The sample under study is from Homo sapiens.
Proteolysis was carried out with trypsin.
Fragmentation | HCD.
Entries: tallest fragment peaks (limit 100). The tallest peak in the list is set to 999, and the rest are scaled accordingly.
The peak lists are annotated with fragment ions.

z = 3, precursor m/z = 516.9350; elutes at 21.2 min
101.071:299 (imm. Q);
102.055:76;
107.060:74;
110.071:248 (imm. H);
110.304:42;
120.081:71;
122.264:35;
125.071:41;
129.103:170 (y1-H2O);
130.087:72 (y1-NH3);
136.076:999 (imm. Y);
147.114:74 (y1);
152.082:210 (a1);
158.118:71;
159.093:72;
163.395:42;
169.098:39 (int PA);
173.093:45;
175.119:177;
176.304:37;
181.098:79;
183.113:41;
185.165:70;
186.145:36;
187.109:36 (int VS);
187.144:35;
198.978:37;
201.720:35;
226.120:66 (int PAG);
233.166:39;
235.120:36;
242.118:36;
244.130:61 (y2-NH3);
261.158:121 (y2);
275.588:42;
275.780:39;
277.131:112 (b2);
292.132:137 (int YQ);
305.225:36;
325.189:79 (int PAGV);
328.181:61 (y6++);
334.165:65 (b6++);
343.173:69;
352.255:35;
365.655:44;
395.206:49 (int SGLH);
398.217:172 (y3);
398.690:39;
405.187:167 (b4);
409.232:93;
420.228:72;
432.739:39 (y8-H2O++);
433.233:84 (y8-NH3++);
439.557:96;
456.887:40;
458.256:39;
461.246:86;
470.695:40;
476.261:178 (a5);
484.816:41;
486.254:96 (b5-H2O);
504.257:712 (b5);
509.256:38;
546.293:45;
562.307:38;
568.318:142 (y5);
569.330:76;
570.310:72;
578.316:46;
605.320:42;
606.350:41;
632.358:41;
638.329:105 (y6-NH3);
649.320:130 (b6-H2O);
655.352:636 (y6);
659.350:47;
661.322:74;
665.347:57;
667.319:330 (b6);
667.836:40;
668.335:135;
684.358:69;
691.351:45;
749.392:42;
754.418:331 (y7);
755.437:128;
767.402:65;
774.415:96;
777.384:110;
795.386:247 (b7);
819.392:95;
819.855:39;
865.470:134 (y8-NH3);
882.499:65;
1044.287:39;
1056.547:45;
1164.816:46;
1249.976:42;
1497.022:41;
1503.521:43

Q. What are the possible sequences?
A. [Acetyl]-HPAGVYQVSGLHNK, probability 0.99

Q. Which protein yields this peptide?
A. Tensin-1 (TNS1, Q9HBL0), residues 1353 to 1366.

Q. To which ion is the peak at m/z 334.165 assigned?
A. The m/z 334.165 peak is b6++, meaning the first 6 residues (HPAGVY), charge 2+.